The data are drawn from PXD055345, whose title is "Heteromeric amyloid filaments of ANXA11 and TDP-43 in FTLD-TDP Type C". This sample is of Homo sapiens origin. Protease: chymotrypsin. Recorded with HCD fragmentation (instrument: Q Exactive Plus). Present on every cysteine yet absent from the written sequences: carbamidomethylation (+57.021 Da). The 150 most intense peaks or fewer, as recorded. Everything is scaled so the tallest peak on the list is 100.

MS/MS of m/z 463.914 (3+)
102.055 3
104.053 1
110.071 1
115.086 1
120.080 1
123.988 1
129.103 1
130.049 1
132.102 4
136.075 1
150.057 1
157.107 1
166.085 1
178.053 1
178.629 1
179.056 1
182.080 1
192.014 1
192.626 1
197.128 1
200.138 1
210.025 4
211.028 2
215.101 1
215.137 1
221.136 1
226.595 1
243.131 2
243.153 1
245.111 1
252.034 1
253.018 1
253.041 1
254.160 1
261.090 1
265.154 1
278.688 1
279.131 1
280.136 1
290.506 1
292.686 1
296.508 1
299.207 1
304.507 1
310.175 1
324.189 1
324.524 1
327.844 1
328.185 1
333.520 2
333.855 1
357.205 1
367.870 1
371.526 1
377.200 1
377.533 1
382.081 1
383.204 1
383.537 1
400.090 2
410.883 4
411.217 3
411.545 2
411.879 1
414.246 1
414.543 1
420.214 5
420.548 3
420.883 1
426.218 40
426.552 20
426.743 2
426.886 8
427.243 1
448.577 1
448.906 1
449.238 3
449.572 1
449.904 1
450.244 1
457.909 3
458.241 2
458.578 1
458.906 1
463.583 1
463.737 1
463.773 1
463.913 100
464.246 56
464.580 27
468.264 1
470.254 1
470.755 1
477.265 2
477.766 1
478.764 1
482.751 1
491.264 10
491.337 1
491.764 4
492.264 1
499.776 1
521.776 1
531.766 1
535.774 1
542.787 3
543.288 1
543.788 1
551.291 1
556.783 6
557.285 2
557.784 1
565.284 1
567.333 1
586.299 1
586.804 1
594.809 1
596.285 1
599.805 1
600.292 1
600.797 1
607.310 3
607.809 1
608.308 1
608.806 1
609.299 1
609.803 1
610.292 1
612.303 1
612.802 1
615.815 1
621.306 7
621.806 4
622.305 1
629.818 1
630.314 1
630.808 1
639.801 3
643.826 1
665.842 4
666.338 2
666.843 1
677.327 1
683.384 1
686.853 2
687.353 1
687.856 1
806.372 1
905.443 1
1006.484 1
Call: RRATVEREMEL, 99%
PTMs: none
Chemical formula: C56H100N20O19S
Intensity explained: 59%
Backbone bonds with an ion: 8 of 10
Specificity: one end was not made by the enzyme
Peak labels: [(132.102, "y1"), (677.327, "y5"), (806.372, "y6"), (905.443, "y7"), (1006.484, "y8"), (411.879, "y10^3+"), (157.107, "b2^2+"), (192.626, "b3^2+"), (243.153, "b4^2+"), (292.686, "b5^2+"), (357.205, "b6^2+"), (499.776, "b8^2+"), (629.818, "b10^2+"), (243.131, "y2-18"), (468.264, "b4-17"), (567.333, "b5-17"), (426.743, "b7-17^2+"), (491.264, "b8-17^2+"), (556.783, "b9-17^2+"), (621.306, "b10-17^2+"), (457.909, "p-18^3+"), (463.913, "p^3+"), (102.055, "immonium E"), (104.053, "immonium M"), (427.243, "b7-17^2+ iso1"), (458.241, "p-18^3+ iso1"), (458.578, "p-18^3+ iso2"), (464.246, "p^3+ iso1"), (464.580, "p^3+ iso2"), (491.764, "b8-17^2+ iso1"), (492.264, "b8-17^2+ iso2"), (557.285, "b9-17^2+ iso1"), (557.784, "b9-17^2+ iso2"), (621.806, "b10-17^2+ iso1"), (622.305, "b10-17^2+ iso2"), (630.314, "b10^2+ iso1")]